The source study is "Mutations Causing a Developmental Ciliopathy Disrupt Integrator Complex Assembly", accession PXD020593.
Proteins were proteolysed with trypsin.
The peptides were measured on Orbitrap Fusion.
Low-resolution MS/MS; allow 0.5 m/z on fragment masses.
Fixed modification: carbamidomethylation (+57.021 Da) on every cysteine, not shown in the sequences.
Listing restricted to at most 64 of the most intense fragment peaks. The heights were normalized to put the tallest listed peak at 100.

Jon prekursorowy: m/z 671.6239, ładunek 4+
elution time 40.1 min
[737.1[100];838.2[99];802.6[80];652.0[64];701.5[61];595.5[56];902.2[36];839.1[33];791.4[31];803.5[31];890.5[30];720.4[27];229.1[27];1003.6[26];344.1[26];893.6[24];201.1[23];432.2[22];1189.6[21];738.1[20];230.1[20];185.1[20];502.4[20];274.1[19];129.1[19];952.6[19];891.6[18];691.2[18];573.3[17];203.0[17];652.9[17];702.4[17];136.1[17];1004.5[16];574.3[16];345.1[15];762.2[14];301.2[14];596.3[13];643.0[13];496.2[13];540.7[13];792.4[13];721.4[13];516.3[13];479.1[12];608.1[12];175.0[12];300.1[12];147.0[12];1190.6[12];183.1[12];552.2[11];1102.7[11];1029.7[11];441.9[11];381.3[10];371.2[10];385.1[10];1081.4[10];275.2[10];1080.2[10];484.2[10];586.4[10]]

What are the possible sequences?
1. LDDYTTATQAMAVLSVLVAFGLKKK, 0.99

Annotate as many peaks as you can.
ion	m/z
imm. Y	136.1
y1	147.0
a2	201.1
b2	229.1
b3	344.1
a4	479.1
y9^2	502.4
y4	516.3
y5	573.3
y11^2	595.5
b5	608.1
y12-H2O^2	643.0
y12^2	652.0
b6-H2O or b13^2	691.2
y13^2	701.5
y6	720.4
y6 13C	721.4
y14^2	737.1
b7-H2O	762.2
y7	791.4
y7 13C	792.4
y15^2	802.6
y16^2	838.2
y8	890.5
y8 13C	891.6
y17^2	902.2
y18^2	952.6
y9	1003.6
y9 13C	1004.5
y20-H2O^2	1029.7
y10	1102.7
y11	1189.6
y11 13C	1190.6

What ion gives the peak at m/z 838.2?
What appears at m/z 838.2 is y16^2, namely the last 16 residues (AMAVLSVLVAFGLKKK), charge 2+.

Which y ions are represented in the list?
y1, y4, y5, y6, y7, y8, y9, y10, y11, y12, y13, y14, y15, y16, y17 and y18.